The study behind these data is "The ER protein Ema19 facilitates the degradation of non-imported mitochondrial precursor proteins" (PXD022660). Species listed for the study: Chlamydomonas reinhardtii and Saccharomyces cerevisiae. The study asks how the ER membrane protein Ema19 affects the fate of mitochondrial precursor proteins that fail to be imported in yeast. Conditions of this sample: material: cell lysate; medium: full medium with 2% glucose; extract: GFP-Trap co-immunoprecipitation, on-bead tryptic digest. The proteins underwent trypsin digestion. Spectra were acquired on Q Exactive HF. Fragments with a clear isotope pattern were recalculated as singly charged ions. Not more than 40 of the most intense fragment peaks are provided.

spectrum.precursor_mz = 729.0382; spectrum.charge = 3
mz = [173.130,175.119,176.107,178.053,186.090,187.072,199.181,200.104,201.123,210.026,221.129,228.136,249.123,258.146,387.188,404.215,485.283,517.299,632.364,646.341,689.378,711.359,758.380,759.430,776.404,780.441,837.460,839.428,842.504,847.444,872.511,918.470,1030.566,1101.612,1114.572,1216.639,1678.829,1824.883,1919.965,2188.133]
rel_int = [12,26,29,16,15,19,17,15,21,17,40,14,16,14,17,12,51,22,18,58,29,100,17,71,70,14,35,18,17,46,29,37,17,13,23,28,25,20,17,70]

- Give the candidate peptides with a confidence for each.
  FTQSDVYKDASALIEIQEK
Estimated confidence: 0.99

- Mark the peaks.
  221.129 (a2), 249.123 (b2), 258.146 (y2-H2O), 387.188 (y3-NH3), 404.215 (y3), 517.299 (y4), 646.341 (y5), 759.430 (y6), 872.511 (y7), 1030.566 (y9), 1101.612 (y10), 1216.639 (y11), 1919.965 (y17-NH3)

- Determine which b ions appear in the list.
  b2.

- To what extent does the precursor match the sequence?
  Expected m/z 729.0390; deviation -1.0 ppm.

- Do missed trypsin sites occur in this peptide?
  1 found, after K8.

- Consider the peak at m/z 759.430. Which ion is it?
  It is y6 at m/z 759.430: the last 6 residues (IEIQEK), charge 1+.